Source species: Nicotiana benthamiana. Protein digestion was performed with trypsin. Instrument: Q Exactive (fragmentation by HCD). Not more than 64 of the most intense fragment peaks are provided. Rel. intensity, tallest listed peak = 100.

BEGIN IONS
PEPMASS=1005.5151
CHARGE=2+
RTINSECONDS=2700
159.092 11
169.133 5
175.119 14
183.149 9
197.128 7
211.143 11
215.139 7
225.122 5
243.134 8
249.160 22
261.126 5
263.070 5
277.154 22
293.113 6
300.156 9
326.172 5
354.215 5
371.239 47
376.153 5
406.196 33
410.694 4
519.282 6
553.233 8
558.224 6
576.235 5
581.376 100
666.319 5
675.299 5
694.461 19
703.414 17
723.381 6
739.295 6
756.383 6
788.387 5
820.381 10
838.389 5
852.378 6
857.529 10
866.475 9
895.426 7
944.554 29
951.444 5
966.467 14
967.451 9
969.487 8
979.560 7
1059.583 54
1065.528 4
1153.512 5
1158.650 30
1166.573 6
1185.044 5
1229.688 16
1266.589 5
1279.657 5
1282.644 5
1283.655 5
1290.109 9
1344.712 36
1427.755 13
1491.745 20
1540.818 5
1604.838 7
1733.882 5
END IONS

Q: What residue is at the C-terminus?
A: Arginine, written R.

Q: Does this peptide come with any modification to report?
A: Yes, namely oxidation on M5.

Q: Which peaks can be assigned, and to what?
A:
mz,ion
581.376,y5
1059.583,y9
371.239,y3
1344.712,y12
406.196,b3
1158.650,y10
944.554,y8
249.160,a2
277.154,b2
1491.745,y13
694.461,y6
1229.688,y11
175.119,y1
1427.755,y13-CH4SO
211.143,internal IP
857.529,y7
183.149,internal IP-CO
243.134,internal EL
553.233,internal YELM[+15.9949]
197.128,internal PV
1604.838,y14
215.139,internal EL-CO
519.282,b4
293.113,internal YE
852.378,b7
376.153,internal LM[+15.9949]D
951.444,b8
666.319,b5
225.122,internal EL-H2O
788.387,b7-CH4SO
1733.882,y15
169.133,internal PV-CO
261.126,internal LM[+15.9949]
354.215,y3-NH3
1153.512,b10
263.070,internal M[+15.9949]D

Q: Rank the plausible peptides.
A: IYELM[+15.9949]DAVDSYIPIPVR - confident